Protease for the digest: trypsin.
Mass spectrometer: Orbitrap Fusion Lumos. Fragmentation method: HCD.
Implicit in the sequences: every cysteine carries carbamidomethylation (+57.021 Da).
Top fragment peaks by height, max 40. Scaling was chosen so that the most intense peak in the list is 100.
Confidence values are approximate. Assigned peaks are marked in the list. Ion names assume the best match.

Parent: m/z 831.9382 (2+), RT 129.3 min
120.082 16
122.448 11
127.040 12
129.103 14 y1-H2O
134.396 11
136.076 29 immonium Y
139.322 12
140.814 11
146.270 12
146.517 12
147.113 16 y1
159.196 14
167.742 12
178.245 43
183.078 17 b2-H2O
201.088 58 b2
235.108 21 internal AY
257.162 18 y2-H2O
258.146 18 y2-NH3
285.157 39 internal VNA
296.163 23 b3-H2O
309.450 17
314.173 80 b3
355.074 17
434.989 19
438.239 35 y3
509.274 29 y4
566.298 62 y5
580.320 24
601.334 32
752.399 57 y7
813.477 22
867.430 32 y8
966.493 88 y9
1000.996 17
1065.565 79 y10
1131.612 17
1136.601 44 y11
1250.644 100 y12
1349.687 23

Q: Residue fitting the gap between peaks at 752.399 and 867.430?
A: Observed difference: 115.031. Matching residue: aspartate (D). Residue mass: 115.027.

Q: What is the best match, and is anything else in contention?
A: EALVNAVVDSVGAYQK
Confidence in the match: high, 99%
Other possibilities: nothing close